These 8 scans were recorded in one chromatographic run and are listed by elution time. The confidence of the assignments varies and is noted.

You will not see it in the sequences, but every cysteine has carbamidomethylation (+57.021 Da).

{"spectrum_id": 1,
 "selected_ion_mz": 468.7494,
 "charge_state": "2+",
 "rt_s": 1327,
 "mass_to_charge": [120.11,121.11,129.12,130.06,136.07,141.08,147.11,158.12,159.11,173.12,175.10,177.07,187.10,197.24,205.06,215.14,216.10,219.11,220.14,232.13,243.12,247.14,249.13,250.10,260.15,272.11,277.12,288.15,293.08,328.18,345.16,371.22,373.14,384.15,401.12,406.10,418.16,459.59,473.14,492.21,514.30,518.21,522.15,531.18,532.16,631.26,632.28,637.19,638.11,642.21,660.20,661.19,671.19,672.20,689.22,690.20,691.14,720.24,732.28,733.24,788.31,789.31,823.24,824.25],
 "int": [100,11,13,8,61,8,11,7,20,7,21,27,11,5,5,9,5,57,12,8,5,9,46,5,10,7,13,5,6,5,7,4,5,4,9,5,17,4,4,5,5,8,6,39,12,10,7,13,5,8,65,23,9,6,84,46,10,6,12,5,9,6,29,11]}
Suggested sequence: LYEIWGR
Assignment confidence: near certain
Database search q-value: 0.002
Explained peaks:
136.07,immonium Y
159.11,immonium W
175.10,y1
232.13,y2
249.13,a2
277.12,b2
401.12,y3-NH3
406.10,b3
418.16,y3
531.18,y4
532.16,y4 13C
642.21,y5-H2O
660.20,y5
661.19,y5 13C
823.24,y6
824.25,y6 13C

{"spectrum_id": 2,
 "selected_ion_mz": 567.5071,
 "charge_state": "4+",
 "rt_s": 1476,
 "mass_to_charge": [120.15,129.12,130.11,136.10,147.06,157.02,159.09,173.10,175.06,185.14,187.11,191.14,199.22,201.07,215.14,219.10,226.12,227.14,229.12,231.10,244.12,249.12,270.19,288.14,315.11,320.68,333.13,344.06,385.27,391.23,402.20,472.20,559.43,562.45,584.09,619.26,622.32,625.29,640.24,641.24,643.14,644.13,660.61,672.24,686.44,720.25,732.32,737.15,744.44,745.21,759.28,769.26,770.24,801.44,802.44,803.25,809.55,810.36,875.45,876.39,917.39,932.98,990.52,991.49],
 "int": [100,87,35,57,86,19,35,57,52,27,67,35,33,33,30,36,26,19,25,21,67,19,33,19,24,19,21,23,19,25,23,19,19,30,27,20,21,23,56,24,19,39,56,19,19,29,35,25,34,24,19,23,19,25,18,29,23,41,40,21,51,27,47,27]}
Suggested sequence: SSIDDMMDRFNDSITHSAPK
Assignment confidence: near certain
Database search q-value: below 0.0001 | Source protein: GM14169p (Mad1, Q95S25) | Residues: 6-25
Explained peaks:
120.15,immonium F
129.12,y1-H2O
147.06,y1
157.02,b2-H2O
175.06,b2
226.12,y2-H2O
244.12,y2
270.19,y5++ or b3-H2O
288.14,b3
315.11,y3
320.68,y6++
385.27,y4-NH3 or b4-H2O
402.20,y4
584.09,y15+++
622.32,y6-H2O or y16+++
640.24,y6
641.24,y6 13C
660.61,y17+++
744.44,y13++
810.36,y14++
875.45,y15++
932.98,y16++
990.52,y17++

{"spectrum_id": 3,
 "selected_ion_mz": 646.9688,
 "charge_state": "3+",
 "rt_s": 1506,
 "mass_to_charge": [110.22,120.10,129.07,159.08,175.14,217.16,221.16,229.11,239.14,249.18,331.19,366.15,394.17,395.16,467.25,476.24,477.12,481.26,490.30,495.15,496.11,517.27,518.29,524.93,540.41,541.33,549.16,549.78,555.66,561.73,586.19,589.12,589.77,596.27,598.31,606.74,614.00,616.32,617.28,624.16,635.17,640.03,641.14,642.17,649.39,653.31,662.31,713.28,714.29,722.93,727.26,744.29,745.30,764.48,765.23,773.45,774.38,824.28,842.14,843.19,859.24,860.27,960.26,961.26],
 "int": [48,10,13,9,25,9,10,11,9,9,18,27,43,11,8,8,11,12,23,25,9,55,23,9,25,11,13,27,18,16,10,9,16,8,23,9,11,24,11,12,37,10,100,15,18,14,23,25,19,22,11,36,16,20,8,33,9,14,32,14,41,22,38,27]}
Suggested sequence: not identified

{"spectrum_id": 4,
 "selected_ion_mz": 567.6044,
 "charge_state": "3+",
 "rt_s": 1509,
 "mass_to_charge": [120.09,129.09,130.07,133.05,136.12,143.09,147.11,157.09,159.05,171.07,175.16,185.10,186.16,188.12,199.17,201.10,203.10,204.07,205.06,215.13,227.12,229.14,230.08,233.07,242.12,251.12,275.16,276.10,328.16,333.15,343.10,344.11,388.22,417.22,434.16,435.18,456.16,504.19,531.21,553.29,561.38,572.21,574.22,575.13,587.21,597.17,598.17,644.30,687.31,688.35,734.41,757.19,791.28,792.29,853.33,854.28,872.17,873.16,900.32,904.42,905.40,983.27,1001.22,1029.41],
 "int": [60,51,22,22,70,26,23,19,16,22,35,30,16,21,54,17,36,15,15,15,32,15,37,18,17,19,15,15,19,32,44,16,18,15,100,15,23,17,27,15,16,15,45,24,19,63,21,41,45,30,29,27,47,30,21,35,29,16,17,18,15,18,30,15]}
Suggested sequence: none found

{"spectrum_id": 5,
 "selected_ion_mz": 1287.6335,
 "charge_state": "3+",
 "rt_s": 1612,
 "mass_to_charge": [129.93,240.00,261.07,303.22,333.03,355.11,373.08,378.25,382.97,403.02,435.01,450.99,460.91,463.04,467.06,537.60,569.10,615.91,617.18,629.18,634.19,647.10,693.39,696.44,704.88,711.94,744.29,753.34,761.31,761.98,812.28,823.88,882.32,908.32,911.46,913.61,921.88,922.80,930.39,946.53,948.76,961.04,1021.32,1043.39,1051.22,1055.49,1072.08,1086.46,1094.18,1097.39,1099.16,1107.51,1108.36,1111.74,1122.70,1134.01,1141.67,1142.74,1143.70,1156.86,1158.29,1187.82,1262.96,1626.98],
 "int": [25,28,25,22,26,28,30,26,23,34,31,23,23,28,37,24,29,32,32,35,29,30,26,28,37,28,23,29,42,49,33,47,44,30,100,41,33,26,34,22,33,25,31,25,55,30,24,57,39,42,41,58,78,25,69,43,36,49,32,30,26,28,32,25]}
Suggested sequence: unassigned

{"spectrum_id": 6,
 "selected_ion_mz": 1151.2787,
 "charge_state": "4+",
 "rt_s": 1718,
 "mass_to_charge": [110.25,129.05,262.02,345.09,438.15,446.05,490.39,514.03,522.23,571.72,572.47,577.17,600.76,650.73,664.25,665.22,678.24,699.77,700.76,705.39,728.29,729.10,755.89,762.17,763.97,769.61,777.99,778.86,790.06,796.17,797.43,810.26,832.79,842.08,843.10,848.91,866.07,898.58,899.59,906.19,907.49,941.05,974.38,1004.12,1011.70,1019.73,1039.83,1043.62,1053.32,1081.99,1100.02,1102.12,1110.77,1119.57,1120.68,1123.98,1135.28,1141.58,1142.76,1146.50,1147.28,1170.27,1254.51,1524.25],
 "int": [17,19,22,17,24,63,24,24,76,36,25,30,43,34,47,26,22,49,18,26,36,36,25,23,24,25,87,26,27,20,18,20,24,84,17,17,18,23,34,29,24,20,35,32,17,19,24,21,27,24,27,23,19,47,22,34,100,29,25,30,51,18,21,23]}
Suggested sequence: unassigned

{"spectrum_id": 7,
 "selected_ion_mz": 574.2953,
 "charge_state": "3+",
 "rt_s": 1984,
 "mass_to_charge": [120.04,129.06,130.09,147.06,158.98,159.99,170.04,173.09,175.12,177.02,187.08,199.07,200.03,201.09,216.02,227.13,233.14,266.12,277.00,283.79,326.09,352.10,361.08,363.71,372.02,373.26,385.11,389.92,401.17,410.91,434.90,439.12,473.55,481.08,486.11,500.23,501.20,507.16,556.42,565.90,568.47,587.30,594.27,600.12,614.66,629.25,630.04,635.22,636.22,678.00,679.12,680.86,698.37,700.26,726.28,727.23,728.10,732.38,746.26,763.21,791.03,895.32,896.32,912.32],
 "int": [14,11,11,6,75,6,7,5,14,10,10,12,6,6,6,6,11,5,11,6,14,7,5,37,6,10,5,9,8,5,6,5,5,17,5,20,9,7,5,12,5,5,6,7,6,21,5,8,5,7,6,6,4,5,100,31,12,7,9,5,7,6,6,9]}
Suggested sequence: GFM[+15.9949]EISQWPEVLLR
Assignment confidence: near certain
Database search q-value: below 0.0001 | Source protein: Integrator complex subunit 1 (IntS1, Q9W1C5) | Residues: 190-203
Explained peaks:
120.04,immonium F
158.98,immonium W
175.12,y1
177.02,a2
352.10,b3
363.71,y6++
401.17,y3
481.08,b4
500.23,y4
594.27,b5
629.25,y5
726.28,y6
727.23,y6 13C
912.32,y7

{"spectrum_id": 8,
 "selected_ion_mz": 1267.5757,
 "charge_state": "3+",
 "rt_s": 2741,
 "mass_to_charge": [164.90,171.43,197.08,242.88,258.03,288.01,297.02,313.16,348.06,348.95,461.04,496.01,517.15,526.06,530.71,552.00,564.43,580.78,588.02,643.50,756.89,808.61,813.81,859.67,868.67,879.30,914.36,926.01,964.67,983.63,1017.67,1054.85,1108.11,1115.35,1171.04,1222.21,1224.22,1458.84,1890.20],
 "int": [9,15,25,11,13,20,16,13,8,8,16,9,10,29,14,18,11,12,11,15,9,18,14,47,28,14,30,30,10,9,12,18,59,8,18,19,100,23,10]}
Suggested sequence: not identified

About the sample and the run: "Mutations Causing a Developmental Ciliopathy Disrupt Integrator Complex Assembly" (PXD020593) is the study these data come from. The study covers Drosophila melanogaster and Homo sapiens. Nuclear extracts, anti-FLAG agarose immunoprecipitation, S-Trap digestion with trypsin; nanoLC-MS/MS on C18 PepMap column, Orbitrap Fusion, positive mode top-speed DDA with ion-trap CID MS/MS, label free. Conditions of this sample: strain: S2. The enzyme used for digestion was trypsin. The data come from Orbitrap Fusion. The fragment scans are low resolution (about ±0.5 m/z).